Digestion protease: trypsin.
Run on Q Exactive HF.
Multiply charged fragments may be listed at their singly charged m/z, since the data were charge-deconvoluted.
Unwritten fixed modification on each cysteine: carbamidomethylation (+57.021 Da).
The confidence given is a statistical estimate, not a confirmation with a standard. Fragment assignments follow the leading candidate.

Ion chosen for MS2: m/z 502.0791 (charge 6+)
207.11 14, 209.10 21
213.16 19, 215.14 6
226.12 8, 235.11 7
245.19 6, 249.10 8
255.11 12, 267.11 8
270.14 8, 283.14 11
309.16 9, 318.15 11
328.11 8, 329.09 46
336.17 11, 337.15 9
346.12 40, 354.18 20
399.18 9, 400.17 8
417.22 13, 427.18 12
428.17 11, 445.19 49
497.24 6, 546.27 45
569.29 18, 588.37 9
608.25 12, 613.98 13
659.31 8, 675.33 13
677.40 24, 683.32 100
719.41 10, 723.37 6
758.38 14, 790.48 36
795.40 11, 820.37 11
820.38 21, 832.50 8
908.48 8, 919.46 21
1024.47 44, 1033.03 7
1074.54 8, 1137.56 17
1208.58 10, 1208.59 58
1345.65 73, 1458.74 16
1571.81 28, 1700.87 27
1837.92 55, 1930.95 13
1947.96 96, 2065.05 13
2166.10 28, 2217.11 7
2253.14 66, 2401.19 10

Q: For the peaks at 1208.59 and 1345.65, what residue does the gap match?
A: Gap of 137.06 observed, consistent with residue mass 137.06 for histidine (H).

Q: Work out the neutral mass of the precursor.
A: Result 3006.431 Da; calc: (m/z − 1.00728) × 6.

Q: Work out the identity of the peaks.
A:
int. FS-28 207.11
int. FS 235.11
int. HE-18 249.10
int. HE 267.11
b3-18 328.11
b3-17 329.09
b3 346.12
y3 417.22
b4-18 427.18
b4-17 428.17
b4 445.19
y4 546.27
y9(2+) 569.29
b5 608.25
y5 683.32
y6 820.38
y15(2+) 919.46
y8 1024.47
y17(2+) 1033.03
y18-18(2+) 1074.54
y9 1137.56
y10 1208.59
y11 1345.65
y12 1458.74
y13 1571.81
y14 1700.87
y15 1837.92
y16-18 1947.96
y17 2065.05
y18 2166.10
y19 2253.14

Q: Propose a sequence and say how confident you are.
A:
1. QGCVYFSTVQHELLHALGFHHEQNR | firm, 99%

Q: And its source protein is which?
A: Metalloendopeptidase (npsn, F1REP3), residues 165 to 189.

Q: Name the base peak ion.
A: The ion y5 gives the peak at m/z 683.32; it corresponds to the last 5 residues (HEQNR), charge 1+.

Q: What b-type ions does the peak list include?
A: b3, b4 and b5.

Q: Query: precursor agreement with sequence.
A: With a calculated m/z of 502.0791, the error comes to +0.1 ppm.